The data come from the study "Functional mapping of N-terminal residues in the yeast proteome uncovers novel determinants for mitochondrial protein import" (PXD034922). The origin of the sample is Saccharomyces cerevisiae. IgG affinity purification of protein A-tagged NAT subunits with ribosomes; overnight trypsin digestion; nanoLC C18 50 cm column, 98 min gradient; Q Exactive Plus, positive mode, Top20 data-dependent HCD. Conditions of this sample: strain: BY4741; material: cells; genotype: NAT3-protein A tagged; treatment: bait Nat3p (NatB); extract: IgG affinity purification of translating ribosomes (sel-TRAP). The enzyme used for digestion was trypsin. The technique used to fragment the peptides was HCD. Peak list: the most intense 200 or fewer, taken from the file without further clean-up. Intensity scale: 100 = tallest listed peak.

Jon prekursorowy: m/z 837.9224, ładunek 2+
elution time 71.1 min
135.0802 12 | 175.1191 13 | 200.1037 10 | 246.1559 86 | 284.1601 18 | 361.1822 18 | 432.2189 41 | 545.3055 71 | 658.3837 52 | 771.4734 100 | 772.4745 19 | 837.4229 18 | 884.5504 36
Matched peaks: 175.1191 is y1 | 246.1559 is y2 | 432.2189 is y4 | 545.3055 is y5 | 658.3837 is y6
Best match: NTEGASLSEQLLDAAR
Est. probability: 85%
Other candidates: none
Chemical formula: C68H115N21O28 | Theoretical neutral mass: 1673.8220 Da | Mass error: +4.9 ppm | Backbone bonds with an ion: 5 of 15 | From protein: Ankyrin repeat-containing protein YGL242C (YGL242C, P53066) | Observed mass: 1673.830 Da